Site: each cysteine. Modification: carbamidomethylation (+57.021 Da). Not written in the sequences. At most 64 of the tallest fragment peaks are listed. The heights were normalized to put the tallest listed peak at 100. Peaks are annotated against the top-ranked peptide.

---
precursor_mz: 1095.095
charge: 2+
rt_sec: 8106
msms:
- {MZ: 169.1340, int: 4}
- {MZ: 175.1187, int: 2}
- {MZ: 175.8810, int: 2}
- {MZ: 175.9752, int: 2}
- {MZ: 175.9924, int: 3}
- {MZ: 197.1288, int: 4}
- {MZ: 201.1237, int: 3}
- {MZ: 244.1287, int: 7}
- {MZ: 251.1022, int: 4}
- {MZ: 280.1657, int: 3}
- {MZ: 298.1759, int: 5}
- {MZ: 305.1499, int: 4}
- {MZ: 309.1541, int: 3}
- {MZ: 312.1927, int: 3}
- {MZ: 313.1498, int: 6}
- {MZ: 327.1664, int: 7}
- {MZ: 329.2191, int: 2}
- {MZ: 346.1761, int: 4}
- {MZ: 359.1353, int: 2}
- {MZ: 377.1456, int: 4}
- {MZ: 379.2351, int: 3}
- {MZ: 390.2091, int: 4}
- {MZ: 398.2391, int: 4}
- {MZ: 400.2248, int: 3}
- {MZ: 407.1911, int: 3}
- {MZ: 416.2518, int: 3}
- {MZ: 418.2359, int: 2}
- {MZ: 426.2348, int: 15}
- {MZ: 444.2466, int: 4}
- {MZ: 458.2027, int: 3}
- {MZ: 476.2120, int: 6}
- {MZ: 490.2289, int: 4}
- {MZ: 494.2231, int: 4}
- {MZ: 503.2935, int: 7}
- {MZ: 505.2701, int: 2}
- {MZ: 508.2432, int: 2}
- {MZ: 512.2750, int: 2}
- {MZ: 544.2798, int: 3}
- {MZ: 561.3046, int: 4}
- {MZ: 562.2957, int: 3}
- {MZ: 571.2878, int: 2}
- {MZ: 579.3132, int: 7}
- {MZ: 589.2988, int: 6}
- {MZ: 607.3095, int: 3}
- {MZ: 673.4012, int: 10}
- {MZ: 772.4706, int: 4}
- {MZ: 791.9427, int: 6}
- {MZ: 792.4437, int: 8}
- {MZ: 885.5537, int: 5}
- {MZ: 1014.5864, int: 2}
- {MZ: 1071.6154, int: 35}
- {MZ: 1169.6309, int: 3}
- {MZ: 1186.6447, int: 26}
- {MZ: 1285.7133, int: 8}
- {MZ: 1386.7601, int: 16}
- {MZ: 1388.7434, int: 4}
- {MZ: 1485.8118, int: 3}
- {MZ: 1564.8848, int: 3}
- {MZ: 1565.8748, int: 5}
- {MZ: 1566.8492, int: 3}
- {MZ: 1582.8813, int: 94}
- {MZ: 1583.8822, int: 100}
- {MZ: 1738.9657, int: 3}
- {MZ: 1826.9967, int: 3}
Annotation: 175.1187 is y1 +R; 390.2091 is y3 +TN; 503.2935 is y4 +L; 673.4012 is y6 +GI; 772.4706 is y7 +V; 885.5537 is y8 +L; 1014.5864 is y9 +E; 1071.6154 is y10 +G; 1186.6447 is y11 +N[+0.9840]; 1285.7133 is y12 +V; 1386.7601 is y13 +T; 1485.8118 is y14 +V; 1582.8813 is y15 +P; 791.9427 is y15++; 1738.9657 is y17 +GV; 251.1022 is b2 +YS; 508.2432 is b5 +ISG; 607.3095 is b6 +V; 1564.8848 is y15-H2O; 346.1761 is b3-H2O; 490.2289 is b5-H2O; 589.2988 is b6-H2O; 579.3132 is a6; 169.1340 is int(VP-CO); 197.1288 is int(VP); 201.1237 is int(SI); 244.1287 is int(SGV); 280.1657 is int(PVT-H2O); 298.1759 is int(PVT); 512.2750 is int(PVTVN[+0.9840]); 792.4437 is y15++ isotope; 1565.8748 is y15-H2O isotope; 1583.8822 is y15 isotope
Peptide: YSISGVPVTVN[+0.9840]GELVGILTNR, high, 99%
Calculated monoisotopic mass: 2188.1739 Da; Backbone bonds with an ion: 16 of 20; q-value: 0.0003; Precursor neutral mass: 2188.175 Da; Residues the ladder does not order: Y1-S2, I3-S4, G16-I17, T19-N20

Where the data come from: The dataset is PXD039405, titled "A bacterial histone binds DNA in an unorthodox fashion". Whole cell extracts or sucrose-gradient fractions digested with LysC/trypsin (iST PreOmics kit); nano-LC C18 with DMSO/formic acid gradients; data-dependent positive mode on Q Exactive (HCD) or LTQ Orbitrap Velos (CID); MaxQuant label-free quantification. Recorded for this sample: organism: Bdellovibrio bacteriovorus; material: cells; extract: whole cell extract; method: Q Exactive, HCD, 120 min gradient. The peptides come from proteins digested with trypsin. MS/MS fragmentation: HCD.